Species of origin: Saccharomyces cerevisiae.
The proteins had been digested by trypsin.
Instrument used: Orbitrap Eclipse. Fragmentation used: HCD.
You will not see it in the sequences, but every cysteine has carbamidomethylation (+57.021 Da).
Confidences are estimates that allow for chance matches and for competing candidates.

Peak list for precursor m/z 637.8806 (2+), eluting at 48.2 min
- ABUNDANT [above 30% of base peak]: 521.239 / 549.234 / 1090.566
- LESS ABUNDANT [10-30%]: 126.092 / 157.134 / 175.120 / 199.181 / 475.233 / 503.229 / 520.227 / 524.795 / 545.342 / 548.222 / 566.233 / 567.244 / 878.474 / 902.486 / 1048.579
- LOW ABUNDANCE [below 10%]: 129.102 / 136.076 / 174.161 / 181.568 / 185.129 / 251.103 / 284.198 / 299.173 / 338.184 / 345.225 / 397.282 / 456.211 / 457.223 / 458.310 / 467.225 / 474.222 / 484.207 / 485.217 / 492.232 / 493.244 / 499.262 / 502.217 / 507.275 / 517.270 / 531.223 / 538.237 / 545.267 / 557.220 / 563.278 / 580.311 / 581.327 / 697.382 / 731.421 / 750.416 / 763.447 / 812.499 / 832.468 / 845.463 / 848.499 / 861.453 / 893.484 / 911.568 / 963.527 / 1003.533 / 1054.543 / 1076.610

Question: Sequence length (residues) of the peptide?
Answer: Residues: 9.

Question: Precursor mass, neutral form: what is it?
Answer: Multiplying (m/z − 1.00728) by 2 gives a neutral mass of 1273.747 Da.

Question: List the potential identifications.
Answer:
* LIK(ac)QK(ac)LEYR, probability 0.90

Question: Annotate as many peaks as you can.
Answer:
ion	m/z
y7	1048.579
immonium K(ac)-NH3	126.092
y6	878.474
a2	199.181
y1	175.120
y7++	524.795
y5	750.416
immonium Y	136.076
y2	338.184
y4	580.311
b3	397.282
y3	467.225
y4-NH3	563.278
y6-NH3	861.453

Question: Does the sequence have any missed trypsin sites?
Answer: Count: 0.